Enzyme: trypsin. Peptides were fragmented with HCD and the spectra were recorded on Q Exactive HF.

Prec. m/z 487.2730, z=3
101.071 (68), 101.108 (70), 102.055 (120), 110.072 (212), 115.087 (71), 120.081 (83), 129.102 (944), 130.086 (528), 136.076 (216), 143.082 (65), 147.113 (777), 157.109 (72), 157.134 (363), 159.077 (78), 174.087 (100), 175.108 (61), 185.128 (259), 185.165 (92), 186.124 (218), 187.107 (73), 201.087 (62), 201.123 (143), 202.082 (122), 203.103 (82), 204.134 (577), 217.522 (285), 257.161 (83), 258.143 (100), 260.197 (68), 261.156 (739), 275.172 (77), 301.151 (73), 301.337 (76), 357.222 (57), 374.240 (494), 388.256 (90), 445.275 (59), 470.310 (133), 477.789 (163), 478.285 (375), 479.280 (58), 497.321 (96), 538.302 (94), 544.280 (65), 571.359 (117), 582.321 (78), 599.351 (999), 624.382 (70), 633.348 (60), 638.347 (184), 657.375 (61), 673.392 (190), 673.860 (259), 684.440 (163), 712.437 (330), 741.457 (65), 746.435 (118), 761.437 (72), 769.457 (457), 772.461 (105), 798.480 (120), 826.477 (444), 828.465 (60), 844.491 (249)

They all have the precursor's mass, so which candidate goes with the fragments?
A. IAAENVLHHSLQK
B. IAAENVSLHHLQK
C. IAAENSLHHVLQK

Candidate C, IAAENSLHHVLQK.

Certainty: very high, 99%
Fragment ions:
m/z 129.102: y1-18
m/z 147.113: y1
m/z 130.086: y1-17
m/z 157.134: a2
m/z 185.128: b2
m/z 673.860: y12(2+)
m/z 110.072: immonium H
m/z 638.347: y11(2+)
m/z 102.055: immonium E
m/z 258.143: y2-17
m/z 538.302: y9(2+)
m/z 388.256: y3
m/z 257.161: y2-18
m/z 275.172: y2
m/z 761.437: y6
m/z 101.108: immonium K
m/z 624.382: y5
m/z 101.071: immonium Q